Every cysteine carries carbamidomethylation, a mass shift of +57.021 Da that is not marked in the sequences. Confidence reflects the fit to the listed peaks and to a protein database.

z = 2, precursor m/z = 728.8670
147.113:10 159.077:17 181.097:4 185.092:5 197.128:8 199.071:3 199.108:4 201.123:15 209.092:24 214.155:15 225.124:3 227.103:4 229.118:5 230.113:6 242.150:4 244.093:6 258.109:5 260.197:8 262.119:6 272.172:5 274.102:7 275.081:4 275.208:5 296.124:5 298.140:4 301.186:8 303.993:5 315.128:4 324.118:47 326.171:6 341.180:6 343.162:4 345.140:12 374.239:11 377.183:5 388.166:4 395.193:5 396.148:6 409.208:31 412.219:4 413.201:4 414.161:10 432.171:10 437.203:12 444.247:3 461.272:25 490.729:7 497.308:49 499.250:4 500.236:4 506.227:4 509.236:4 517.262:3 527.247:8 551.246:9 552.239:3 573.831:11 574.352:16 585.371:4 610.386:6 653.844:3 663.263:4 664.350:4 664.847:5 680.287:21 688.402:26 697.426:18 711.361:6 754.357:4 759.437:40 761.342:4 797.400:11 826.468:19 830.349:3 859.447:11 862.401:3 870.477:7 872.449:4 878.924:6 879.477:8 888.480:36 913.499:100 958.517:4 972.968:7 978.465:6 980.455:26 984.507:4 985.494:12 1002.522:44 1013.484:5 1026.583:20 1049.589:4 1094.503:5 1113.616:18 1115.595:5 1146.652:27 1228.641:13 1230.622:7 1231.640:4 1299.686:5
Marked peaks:
147.11	y1 +K
260.20	y2 +L
374.24	y3 +N
461.27	y4 +S
574.35	y5 +L
688.40	y6 +N
759.44	y7 +A
888.48	y8 +E
1002.52	y9 +N
664.35	y12^2 +PDL
227.10	b2 +EP
444.25	y4-NH3
870.48	y8-H2O
984.51	y9-H2O
985.49	y9-NH3
209.09	b2-H2O
324.12	b3-H2O
437.20	b4-H2O
551.25	b5-H2O
680.29	b6-H2O
199.11	a2
315.13	int NEA
326.17	int PDL
343.16	int DLN
664.85	y12^2+i
Proposed sequence: EPDLNEANLSNLK, probability 99%
Mods: none; Chemical formula: C61H101N17O24; Calculated monoisotopic mass: 1455.7205 Da; Precursor mass error: -0.7 ppm; Cleavages seen: 11 of 12; Organism: Bos taurus; Neutral mass: 1455.719 Da
Probable co-eluting peptide: ELEQVCNPIISR (2+, m/z 729.37): b4 500.24, y5 585.37, y7 859.45, y8 958.52

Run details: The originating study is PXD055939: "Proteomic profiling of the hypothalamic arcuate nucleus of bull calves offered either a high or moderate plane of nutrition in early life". The biological material was derived from Bos taurus. Experimental condition: material: hypothalamic arcuate nucleus. Protease for the digest: trypsin. Run on Q Exactive HF, fragmented with HCD.